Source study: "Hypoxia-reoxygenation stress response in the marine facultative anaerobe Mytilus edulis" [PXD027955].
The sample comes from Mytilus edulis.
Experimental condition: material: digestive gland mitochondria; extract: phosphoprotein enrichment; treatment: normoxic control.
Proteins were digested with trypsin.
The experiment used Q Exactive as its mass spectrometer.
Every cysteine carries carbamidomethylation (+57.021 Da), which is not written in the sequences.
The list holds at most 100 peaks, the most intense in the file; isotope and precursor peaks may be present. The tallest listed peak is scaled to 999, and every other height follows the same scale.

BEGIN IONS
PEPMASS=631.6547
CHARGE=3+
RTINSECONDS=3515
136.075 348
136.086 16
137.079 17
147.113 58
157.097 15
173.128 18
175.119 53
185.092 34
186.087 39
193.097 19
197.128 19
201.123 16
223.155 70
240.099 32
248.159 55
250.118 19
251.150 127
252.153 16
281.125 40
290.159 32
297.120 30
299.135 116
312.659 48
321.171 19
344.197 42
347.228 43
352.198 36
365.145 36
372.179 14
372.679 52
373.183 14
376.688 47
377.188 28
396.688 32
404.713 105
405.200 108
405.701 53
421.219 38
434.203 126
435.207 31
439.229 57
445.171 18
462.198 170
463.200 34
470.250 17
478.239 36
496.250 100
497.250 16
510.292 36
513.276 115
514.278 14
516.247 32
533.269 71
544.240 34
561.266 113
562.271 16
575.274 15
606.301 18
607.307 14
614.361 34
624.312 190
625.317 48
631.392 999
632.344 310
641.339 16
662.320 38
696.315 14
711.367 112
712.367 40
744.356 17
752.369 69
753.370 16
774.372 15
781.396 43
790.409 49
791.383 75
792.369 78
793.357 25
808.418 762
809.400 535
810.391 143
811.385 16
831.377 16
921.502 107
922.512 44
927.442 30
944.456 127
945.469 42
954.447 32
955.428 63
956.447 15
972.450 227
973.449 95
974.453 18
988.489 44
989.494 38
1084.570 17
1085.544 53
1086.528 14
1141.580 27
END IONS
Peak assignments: y(1) +K (147.113); y(2) +T (248.159); y(3) +V (347.228); y(4) +Y (510.292); y(6) +SN (711.367); y(7) +P (808.418); y(7)^2 (404.713); y(8) +I (921.502); y(9) +Y (1084.570); y(10) +G (1141.580); b(2) +HL (251.150); b(3) +T (352.198); b(4) +S (439.229); b(5) +G (496.250); b(6) +Q (624.312); b(6)^2 (312.659); b(7) +Q (752.369); b(7)^2 (376.688); b(8)^2 +G (405.200); b(9) +Y (972.450); b(10) +I (1085.544); y(7)-H2O (790.409); b(4)-H2O (421.219); b(5)-H2O (478.239); b(6)-H2O (606.301); b(8)-H2O (791.383); b(8)-NH3 (792.369); b(8)-NH3^2 (396.688); b(9)-H2O (954.447); b(9)-NH3 (955.428); a(2) (223.155); a(9) (944.456); PS-CO internal (157.097); VT-CO internal (173.128); PS internal (185.092); GQ internal (186.087); VT internal (201.123); PSN-H2O internal (281.125); PSN internal (299.135); SNY internal (365.145); PSNY internal (462.198); PSNYV internal (561.266); imm Y (136.075); imm Y+i (137.079); b(2)+i (252.153); b(7)^2+i (377.188); b(8)^2+i (405.701); PSNY internal+i (463.200); b(5)+i (497.250); PSNYV internal+i (562.271); b(6)-H2O+i (607.307); b(6)+i (625.317); y(6)+i (712.367); b(7)+i (753.370); y(8)+i (922.512); b(9)+i (973.449); b(9)+2i (974.453)
Best match: HLTSGQQGYIPSNYVTK
Confidence: 99%
PTMs: none; Calculated monoisotopic mass: 1891.9428 Da; Mass error: -0.3 ppm; Cleavages seen: 14 of 16; Protein: Tyrosine-protein kinase (MEDL_53516, A0A8S3U615); Position in protein: 97-113; Taxon: Mytilus edulis; Neutral mass: 1891.942 Da